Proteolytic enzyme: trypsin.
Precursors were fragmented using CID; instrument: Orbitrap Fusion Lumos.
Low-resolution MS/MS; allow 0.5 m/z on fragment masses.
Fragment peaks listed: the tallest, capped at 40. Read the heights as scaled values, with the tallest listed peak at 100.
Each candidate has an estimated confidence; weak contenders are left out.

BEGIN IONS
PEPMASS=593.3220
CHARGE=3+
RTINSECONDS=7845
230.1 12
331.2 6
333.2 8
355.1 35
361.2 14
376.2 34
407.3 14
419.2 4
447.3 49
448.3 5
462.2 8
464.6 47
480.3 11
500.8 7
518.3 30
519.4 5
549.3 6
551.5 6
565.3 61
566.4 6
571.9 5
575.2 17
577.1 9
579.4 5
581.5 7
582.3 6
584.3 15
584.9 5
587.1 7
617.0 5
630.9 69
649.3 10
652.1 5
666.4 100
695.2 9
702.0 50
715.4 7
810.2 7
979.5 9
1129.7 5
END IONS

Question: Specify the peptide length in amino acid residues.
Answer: It has 11 residues.

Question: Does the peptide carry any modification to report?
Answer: Yes. On the peptide: a TMT 6/10/11-plex tag on the N-terminus and a TMT 6/10/11-plex tag on K11.

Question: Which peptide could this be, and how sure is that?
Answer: (+229.16)-HLLEDYEMAAK(+229.16)
Estimated confidence: 99%

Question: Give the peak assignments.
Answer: 376.2 [y1+], 447.3 [y2+], 518.3 [y3+], 649.3 [y4+], 480.3 [b2+], 419.2 [b5++], 500.8 [b6++], 1129.7 [b7+], 630.9 [b8++], 666.4 [b9++], 702.0 [b10++], 584.3 [y8-H2O++], 462.2 [b2-H2O+ or y6-H2O++], 565.3 [a3+ or b7++], 448.3 [y2+ M+1], 519.4 [y3+ M+1]

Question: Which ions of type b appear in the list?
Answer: b2, b5, b6, b7, b8, b9 and b10.

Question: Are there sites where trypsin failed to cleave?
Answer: No missed sites.

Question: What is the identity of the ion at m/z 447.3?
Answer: mz=447.3; ion=y2+; description=the last 2 residues (AK), charge 1+